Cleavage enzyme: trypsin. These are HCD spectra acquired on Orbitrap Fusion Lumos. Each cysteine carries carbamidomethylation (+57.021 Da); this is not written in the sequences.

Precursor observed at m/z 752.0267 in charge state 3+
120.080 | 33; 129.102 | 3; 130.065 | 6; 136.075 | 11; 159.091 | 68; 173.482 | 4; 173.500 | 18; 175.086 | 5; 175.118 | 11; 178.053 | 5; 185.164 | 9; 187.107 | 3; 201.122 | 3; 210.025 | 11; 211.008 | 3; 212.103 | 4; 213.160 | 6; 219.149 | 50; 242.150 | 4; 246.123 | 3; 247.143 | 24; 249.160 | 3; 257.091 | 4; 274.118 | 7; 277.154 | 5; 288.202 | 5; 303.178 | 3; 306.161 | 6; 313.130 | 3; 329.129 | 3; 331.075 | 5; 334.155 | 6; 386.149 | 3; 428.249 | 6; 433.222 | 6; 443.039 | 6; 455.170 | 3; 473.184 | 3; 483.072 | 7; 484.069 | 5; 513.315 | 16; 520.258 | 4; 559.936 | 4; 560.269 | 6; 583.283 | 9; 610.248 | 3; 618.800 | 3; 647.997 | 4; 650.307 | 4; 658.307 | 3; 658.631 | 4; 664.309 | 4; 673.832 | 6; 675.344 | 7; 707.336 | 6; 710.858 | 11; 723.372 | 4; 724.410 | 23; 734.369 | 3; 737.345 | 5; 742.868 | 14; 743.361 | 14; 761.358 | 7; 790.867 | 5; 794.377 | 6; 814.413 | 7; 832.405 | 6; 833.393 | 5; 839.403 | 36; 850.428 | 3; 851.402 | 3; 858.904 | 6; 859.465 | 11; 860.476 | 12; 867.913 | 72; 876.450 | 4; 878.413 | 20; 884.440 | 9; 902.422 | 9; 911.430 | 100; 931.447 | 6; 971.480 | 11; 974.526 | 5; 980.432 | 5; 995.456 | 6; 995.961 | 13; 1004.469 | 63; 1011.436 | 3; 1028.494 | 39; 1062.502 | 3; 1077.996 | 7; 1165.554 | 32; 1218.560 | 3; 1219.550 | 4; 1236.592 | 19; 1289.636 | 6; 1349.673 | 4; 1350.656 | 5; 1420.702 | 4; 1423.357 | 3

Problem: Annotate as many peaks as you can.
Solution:
mz,ion
175.118,y1
303.178,y2
513.315,y4
724.410,y6
884.440,y7
971.480,y8
1028.494,y9
1165.554,y10
583.283,y10^2
1236.592,y11
618.800,y11^2
1349.673,y12
675.344,y12^2
1420.702,y13
710.858,y13^2
790.867,y14^2
839.403,y15^2
867.913,y16^2
911.430,y17^2
1004.469,y18^2
1077.996,y19^2
247.143,b2
433.222,b3
520.258,b4
858.904,y16-18^2
902.422,y17-18^2
995.456,y18-18^2
995.961,y18-17^2
219.149,a2
212.103,PN internal
242.150,IQ internal
246.123,WS-28 internal
274.118,WS internal
306.161,FW-28 internal
329.129,PCA internal
334.155,FW internal
386.149,GPCA internal
650.307,PCALAH internal
120.080,imm F
159.091,imm W

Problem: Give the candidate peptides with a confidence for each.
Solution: VFWSGPCALAHGSCPNPIQR (confidence 99%)

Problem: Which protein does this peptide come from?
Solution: Interferon regulatory factor 5 (Irf5, P56477), residues 343 to 362.

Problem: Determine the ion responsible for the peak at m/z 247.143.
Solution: m/z 247.143: b2, the first 2 residues (VF), charge 1+.